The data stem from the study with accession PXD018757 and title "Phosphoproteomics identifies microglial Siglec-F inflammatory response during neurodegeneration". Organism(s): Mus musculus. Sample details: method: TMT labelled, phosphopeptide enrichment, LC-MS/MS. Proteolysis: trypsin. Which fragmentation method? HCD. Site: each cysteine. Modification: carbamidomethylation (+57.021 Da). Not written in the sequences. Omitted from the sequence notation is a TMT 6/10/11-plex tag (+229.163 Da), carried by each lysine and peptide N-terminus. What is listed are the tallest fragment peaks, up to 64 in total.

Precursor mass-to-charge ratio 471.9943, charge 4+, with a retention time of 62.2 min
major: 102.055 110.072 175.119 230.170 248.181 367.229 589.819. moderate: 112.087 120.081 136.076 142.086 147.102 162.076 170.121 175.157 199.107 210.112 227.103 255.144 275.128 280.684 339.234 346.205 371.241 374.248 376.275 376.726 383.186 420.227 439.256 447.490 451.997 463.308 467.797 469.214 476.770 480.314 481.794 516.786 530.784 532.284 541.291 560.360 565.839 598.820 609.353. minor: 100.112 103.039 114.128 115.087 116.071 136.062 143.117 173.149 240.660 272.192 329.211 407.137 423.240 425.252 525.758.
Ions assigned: 102.055 imm(E) | 110.072 imm(H) | 112.087 imm(R-NH3) | 175.119 y1 | 199.107 internal EP-CO | 227.103 internal EP | 230.170 tag ion | 240.660 b2(2+) | 339.234 a1 | 367.229 b1 | 371.241 y3 | 420.227 y8-H3PO4(2+) | 469.214 y8(2+) | 476.770 y9-H3PO4(2+) | 480.314 b2 | 525.758 y9(2+) | 541.291 y10-H3PO4(2+) | 589.819 y11-H3PO4(2+) | 609.353 b3
Match: HIEPELAGRDS(ph)PVR, very high, 99%
PTMs: phosphorylation on S11; Molecular formula: C75[13C]4H131N23[15N]O27P; Precursor error: +1.2 ppm; Bond coverage: 7 of 13; Protein: Vacuolar fusion protein CCZ1 homolog (Ccz1, Q8C1Y8); Organism: Mus musculus; Precursor neutral mass: 1883.948 Da; Residues the ladder does not order: P4-E5, A7-S11, P12-V13